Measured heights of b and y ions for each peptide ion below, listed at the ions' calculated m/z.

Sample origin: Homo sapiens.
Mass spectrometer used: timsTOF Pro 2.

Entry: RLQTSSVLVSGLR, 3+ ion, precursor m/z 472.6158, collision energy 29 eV
moz 270.192 y 20 label b2, moz 293.669 y 26 label b5++, moz 345.224 y 34 label y3, moz 372.242 y 2 label y7++, moz 398.251 y 17 label b3, moz 432.257 y 19 label y4, moz 499.299 y 20 label b4, moz 531.325 y 59 label y5
moz 586.331 y 13 label b5, moz 644.409 y 73 label y6, moz 673.363 y 77 label b6, moz 743.477 y 44 label y7, moz 772.431 y 100 label b7, moz 830.509 y 13 label y8, moz 885.515 y 33 label b8, moz 917.541 y 14 label y9
moz 984.584 y 13 label b9, moz 1018.589 y 11 label y10

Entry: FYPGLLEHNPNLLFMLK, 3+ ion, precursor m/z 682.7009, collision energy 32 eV
moz 311.139 y 57 label b2, moz 651.390 y 31 label y5, moz 678.361 y 100 label y11++, moz 734.903 y 84 label y12++, moz 754.898 y 44 label b13++, moz 764.474 y 65 label y6, moz 791.445 y 62 label y13++, moz 819.955 y 36 label y14++
moz 868.482 y 41 label y15++, moz 975.570 y 86 label y8, moz 1355.714 y 17 label y11

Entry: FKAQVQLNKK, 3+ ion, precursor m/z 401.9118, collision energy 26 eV
moz 275.208 y 100 label y2, moz 347.208 y 81 label b3, moz 389.251 y 54 label y3, moz 464.782 y 91 label y8++, moz 465.264 y 69 label b8++, moz 475.266 y 57 label b4, moz 502.335 y 76 label y4, moz 528.830 y 86 label y9++
moz 529.311 y 68 label b9++, moz 574.335 y 65 label b5, moz 630.393 y 88 label y5, moz 702.393 y 32 label b6, moz 729.462 y 65 label y6, moz 928.557 y 64 label y8

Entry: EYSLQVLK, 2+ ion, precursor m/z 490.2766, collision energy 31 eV
moz 260.197 y 29 label y2, moz 293.113 y 23 label b2, moz 359.265 y 23 label y3, moz 487.324 y 28 label y4, moz 600.408 y 36 label y5, moz 621.288 y 9 label b5, moz 687.440 y 100 label y6, moz 720.356 y 13 label b6
moz 850.503 y 22 label y7

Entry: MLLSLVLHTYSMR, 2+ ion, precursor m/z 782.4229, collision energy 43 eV
moz 245.132 y 41 label b2, moz 358.216 y 22 label b3, moz 393.191 y 33 label y3, moz 445.248 y 60 label b4, moz 556.255 y 38 label y4, moz 558.332 y 33 label b5, moz 657.302 y 100 label y5, moz 657.400 y 28 label b6
moz 770.484 y 42 label b7, moz 794.361 y 80 label y6, moz 907.445 y 94 label y7, moz 907.543 y 29 label b8, moz 1006.514 y 61 label y8, moz 1119.598 y 27 label y9, moz 1171.654 y 12 label b10, moz 1206.630 y 24 label y10
moz 1258.686 y 15 label b11, moz 1319.714 y 27 label y11

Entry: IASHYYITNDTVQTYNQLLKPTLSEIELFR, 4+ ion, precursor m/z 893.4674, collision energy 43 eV
moz 322.187 y 8 label y2, moz 409.219 y 23 label b4, moz 424.719 y 9 label b7++, moz 435.271 y 16 label y3, moz 475.243 y 23 label b8++, moz 532.264 y 15 label b9++, moz 554.306 y 7 label y9++, moz 564.314 y 18 label y4
moz 572.283 y 7 label b5, moz 589.777 y 10 label b10++, moz 602.832 y 11 label y10++, moz 640.301 y 34 label b11++, moz 666.880 y 33 label y11++, moz 677.398 y 14 label y5, moz 689.836 y 13 label b12++, moz 723.422 y 15 label y12++
moz 735.346 y 23 label b6, moz 753.865 y 16 label b13++, moz 779.964 y 9 label y13++, moz 804.389 y 21 label b14++, moz 806.441 y 14 label y6, moz 843.993 y 8 label y14++, moz 848.430 y 26 label b7, moz 885.920 y 7 label b15++
moz 893.473 y 7 label y7, moz 901.015 y 8 label y15++, moz 949.478 y 11 label b8, moz 982.546 y 17 label y16++, moz 1006.557 y 3 label y8, moz 1006.971 y 14 label b17++, moz 1033.070 y 76 label y17++, moz 1063.513 y 19 label b18++
moz 1063.521 y 18 label b9, moz 1097.099 y 100 label y18++, moz 1107.604 y 8 label y9, moz 1120.055 y 10 label b19++, moz 1146.634 y 30 label y19++, moz 1178.548 y 15 label b10, moz 1197.157 y 8 label y20++, moz 1204.657 y 33 label y10
moz 1254.671 y 9 label y21++, moz 1279.595 y 16 label b11, moz 1311.692 y 6 label y22++, moz 1332.752 y 9 label y11, moz 1378.664 y 5 label b12, moz 1445.836 y 10 label y12, moz 1506.722 y 7 label b13, moz 1558.920 y 9 label y13
moz 1568.796 y 15 label b27++, moz 1607.770 y 3 label b14

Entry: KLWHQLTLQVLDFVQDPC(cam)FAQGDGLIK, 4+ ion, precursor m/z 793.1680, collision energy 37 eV
moz 260.197 y 20 label y2, moz 365.708 y 46 label y7++, moz 373.281 y 3 label y3, moz 428.266 y 27 label b3, moz 430.302 y 15 label y4, moz 510.803 y 30 label b8++, moz 545.329 y 21 label y5, moz 554.776 y 46 label y10++
moz 574.832 y 27 label b9++, moz 602.351 y 24 label y6, moz 603.303 y 45 label y11++, moz 624.367 y 46 label b10++, moz 660.816 y 36 label y12++, moz 680.909 y 32 label b11++, moz 693.383 y 26 label b5, moz 724.846 y 7 label y13++
moz 730.409 y 31 label y7, moz 738.422 y 100 label b12++, moz 801.446 y 41 label y8, moz 806.467 y 27 label b6, moz 811.956 y 24 label b13++, moz 861.490 y 26 label b14++, moz 905.427 y 24 label y16++, moz 907.515 y 19 label b7
moz 948.515 y 15 label y9, moz 983.033 y 23 label b16++, moz 1020.599 y 27 label b8, moz 1031.560 y 14 label b17++, moz 1108.546 y 16 label y10, moz 1111.575 y 36 label b18++, moz 1148.657 y 61 label b9, moz 1205.598 y 34 label y11
moz 1247.726 y 29 label b10, moz 1320.625 y 29 label y12, moz 1475.837 y 18 label b12

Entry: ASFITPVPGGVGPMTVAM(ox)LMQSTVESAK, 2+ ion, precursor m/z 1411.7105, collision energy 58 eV
moz 520.277 y 63 label b5, moz 617.329 y 79 label b6, moz 716.398 y 53 label b7, moz 927.493 y 100 label b10, moz 1093.556 y 70 label y10, moz 1311.628 y 45 label y12, moz 1412.724 y 73 label b15

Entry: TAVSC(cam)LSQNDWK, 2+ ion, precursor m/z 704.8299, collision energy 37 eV
moz 333.192 y 33 label y2, moz 448.219 y 24 label y3, moz 562.262 y 25 label y4, moz 632.307 y 45 label b6, moz 690.321 y 32 label y5, moz 719.339 y 30 label b7, moz 777.353 y 100 label y6, moz 847.398 y 32 label b8
moz 890.437 y 27 label y7, moz 961.441 y 25 label b9, moz 1050.467 y 24 label y8, moz 1076.468 y 35 label b10, moz 1137.499 y 37 label y9, moz 1236.568 y 31 label y10, moz 1307.605 y 20 label y11

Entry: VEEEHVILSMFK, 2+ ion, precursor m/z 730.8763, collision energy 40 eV
moz 229.118 y 47 label b2, moz 294.181 y 53 label y2, moz 358.161 y 22 label b3, moz 425.222 y 37 label y3, moz 487.203 y 30 label b4, moz 512.254 y 26 label y4, moz 624.262 y 24 label b5, moz 625.338 y 37 label y5
moz 723.331 y 100 label b6, moz 738.422 y 62 label y6, moz 836.415 y 47 label b7, moz 837.490 y 55 label y7, moz 949.499 y 33 label b8, moz 974.549 y 41 label y8, moz 1036.531 y 43 label b9, moz 1103.592 y 33 label y9
moz 1167.571 y 10 label b10, moz 1232.634 y 53 label y10, moz 1314.640 y 13 label b11, moz 1361.677 y 19 label y11

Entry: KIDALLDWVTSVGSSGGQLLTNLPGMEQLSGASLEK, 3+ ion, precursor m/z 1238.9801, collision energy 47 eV
moz 238.639 y 5 label y4++, moz 654.419 y 22 label b6, moz 673.835 y 100 label y13++, moz 769.445 y 26 label b7, moz 815.428 y 43 label b16++, moz 837.922 y 5 label y16++, moz 907.968 y 45 label b18++, moz 955.525 y 30 label b8
moz 1021.052 y 35 label b20++, moz 1185.139 y 48 label b23++, moz 1341.741 y 19 label b12, moz 1346.662 y 28 label y13, moz 1459.746 y 41 label y14, moz 1573.789 y 26 label y15

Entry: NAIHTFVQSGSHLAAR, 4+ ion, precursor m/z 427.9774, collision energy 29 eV
moz 246.156 y 39 label y2, moz 317.193 y 26 label y3, moz 430.277 y 41 label y4, moz 567.336 y 52 label y5, moz 711.390 y 43 label y7, moz 798.422 y 100 label y8, moz 926.480 y 44 label y9, moz 1025.549 y 35 label y10

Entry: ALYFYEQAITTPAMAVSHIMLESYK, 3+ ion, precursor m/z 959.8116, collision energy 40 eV
moz 348.192 y 100 label b3, moz 495.260 y 79 label b4, moz 526.251 y 46 label y4, moz 639.332 y 52 label y11++, moz 639.335 y 61 label y5, moz 658.324 y 40 label b5, moz 704.852 y 78 label y12++, moz 770.375 y 47 label y6
moz 787.366 y 30 label b6, moz 788.897 y 44 label y14++, moz 839.421 y 99 label y15++, moz 883.459 y 40 label y7, moz 889.944 y 48 label y16++, moz 915.425 y 64 label b7, moz 946.486 y 61 label y17++, moz 982.005 y 63 label y18++
moz 986.462 y 67 label b8, moz 1020.518 y 70 label y8, moz 1046.034 y 72 label y19++, moz 1099.546 y 69 label b9, moz 1107.550 y 27 label y9, moz 1110.556 y 67 label y20++, moz 1120.050 y 95 label b20++, moz 1192.087 y 80 label y21++
moz 1200.594 y 14 label b10, moz 1206.619 y 31 label y10, moz 1265.621 y 65 label y22++, moz 1277.656 y 61 label y11, moz 1347.153 y 90 label y23++